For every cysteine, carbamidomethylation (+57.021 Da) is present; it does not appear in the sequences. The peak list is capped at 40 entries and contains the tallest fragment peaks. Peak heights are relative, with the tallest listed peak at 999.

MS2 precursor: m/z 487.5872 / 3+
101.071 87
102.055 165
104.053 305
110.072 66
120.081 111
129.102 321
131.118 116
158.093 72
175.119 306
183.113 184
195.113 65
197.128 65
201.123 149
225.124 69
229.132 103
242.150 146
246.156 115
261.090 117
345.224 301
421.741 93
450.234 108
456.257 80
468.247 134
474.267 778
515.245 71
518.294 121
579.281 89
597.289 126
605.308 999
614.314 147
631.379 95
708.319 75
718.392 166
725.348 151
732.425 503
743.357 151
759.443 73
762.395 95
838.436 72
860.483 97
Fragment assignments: {"Imm-Q": 101.071, "a1+": 102.055, "Imm-M": 104.053, "y1-NH3+": 158.093, "y1+": 175.119, "a2+": 201.123, "y2-NH3+": 229.132, "internal-QI": 242.150, "y2+": 246.156, "internal-ME": 261.090, "y3+": 345.224, "y4-H2O+": 456.257, "b4-H2O+": 468.247, "y4+": 474.267, "internal-KEEQ": 515.245, "b5-H2O+": 597.289, "y5+": 605.308, "y6+": 718.392, "b6-H2O+": 725.348, "b6+": 743.357, "b7-H2O+": 838.436}
Best match: EVKEEQIMEVAR 99%
Mods: none
Calculated mass: 1459.7341 Da
Intensity explained: 65%
Cleavages seen: 6 of 11
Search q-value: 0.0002
Protein: Glycerol dehydrogenase (ANACAC_02454, B0MFB9)
Protein positions: 314-325
Residues the ladder does not order: E1-Q6

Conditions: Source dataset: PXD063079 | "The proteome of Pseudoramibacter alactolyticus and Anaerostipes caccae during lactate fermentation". Organisms in this study: Anaerostipes caccae and Pseudoramibacter alactolyticus. Recorded for this sample: material: cells; time: mid-exponential phase. Proteolysis was carried out with trypsin. MS instrument: Q Exactive | fragmentation: HCD.